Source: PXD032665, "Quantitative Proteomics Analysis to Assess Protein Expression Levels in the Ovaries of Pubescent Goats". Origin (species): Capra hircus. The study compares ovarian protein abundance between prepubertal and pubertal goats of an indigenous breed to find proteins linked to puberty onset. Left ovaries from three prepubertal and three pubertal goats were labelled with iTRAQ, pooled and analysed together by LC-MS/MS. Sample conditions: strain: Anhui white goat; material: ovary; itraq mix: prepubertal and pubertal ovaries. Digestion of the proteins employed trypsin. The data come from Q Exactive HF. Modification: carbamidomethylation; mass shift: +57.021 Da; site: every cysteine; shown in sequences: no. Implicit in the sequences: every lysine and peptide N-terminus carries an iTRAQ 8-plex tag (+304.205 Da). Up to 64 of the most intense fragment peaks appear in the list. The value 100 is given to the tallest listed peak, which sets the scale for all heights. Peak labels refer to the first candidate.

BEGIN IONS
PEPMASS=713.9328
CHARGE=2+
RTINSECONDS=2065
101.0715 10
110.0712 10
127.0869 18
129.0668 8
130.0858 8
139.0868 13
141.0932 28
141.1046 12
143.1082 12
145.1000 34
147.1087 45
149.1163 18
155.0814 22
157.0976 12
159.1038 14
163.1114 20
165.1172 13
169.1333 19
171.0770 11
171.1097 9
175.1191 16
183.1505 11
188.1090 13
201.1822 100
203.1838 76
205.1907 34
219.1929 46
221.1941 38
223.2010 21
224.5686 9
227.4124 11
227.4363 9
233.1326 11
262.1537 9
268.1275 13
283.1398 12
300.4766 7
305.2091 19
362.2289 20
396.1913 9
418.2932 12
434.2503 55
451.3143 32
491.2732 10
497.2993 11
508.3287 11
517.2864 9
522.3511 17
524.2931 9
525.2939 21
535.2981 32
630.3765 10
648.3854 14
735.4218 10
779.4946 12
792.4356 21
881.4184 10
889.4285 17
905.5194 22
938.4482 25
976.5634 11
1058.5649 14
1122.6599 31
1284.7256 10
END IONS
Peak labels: [(305.2091, "intact tag"), (434.2503, "b1"), (451.3143, "y1"), (517.2864, "b2-H2O"), (522.3511, "y2"), (535.2981, "b2"), (630.3765, "b3-H2O"), (648.3854, "b3"), (735.4218, "b4"), (779.4946, "y5"), (792.4356, "b5"), (905.5194, "b6"), (976.5634, "b7")]
Candidates:
- ETLSGLAK, probability 99%
Mods: only the fixed ones
Chemical formula: C49[13C]14H111N15[15N]2O19
Monoisotopic mass: 1425.8653 Da
Precursor error: -9.9 ppm
Matched intensity: 21%
From protein: Peroxisomal biogenesis factor 19 (PEX19, A0A8C2NI16)
Residues: 163-170
Order not shown by the fragments: none